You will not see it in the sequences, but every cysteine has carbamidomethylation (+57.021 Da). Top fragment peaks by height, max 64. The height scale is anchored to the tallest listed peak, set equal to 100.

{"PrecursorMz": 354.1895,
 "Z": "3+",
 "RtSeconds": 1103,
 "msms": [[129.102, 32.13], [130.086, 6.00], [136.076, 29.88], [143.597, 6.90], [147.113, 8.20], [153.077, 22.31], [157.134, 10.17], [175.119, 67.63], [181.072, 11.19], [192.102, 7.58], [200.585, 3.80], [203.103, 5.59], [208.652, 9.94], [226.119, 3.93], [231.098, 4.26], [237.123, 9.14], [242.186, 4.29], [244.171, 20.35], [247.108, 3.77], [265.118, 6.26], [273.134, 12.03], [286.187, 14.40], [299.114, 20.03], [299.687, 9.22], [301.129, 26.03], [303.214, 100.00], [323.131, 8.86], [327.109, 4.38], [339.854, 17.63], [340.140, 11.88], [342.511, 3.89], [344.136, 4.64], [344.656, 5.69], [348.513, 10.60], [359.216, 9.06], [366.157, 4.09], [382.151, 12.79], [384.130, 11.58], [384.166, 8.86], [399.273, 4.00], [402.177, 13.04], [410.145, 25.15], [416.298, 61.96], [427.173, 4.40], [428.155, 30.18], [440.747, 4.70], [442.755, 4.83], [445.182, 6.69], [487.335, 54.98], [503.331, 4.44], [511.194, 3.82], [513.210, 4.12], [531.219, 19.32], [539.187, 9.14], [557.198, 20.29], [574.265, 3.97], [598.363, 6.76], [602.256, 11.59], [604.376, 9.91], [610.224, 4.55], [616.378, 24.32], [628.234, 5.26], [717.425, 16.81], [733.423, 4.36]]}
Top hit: (+43.01)-HYTEAIKR 99%
Molecular formula: C46H73N15O14; Calculated monoisotopic mass: 1059.5461 Da; Precursor mass error: +0.5 ppm; Share of listed intensity explained: 59%; Backbone bonds with an ion: 7 of 7; Organism: Homo sapiens; Order taken from the database: none
Ions assigned: y1 (175.119), y2 (303.214), y3 (416.298), y3^2 (208.652), y4 (487.335), y4^2 (244.171), y5 (616.378), y6 (717.425), y6^2 (359.216), y7^2 (440.747), b1 (181.072), b2 (344.136), b3 (445.182), b5^2 (323.131), y2-17 (286.187), y2-17^2 (143.597), y3-17 (399.273), y5-18 (598.363), y5-18^2 (299.687), b3-18 (427.173), a1 (153.077), p-17^3 (348.513), int. TE-28 (203.103), int. TE (231.098), int. YT-28 (237.123), int. IK (242.186), int. YT-18 (247.108), int. YT (265.118), imm. Y (136.076)

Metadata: Organism(s): Homo sapiens. Sample conditions: clinical group: histologically normal; time: fetal; material: ovary; extract: basic reversed-phase peptide fractionation; method: basic reversed-phase fractionation, LTQ Orbitrap Elite; fraction: 19. The proteins were cleaved with trypsin. Fragmentation mode: HCD.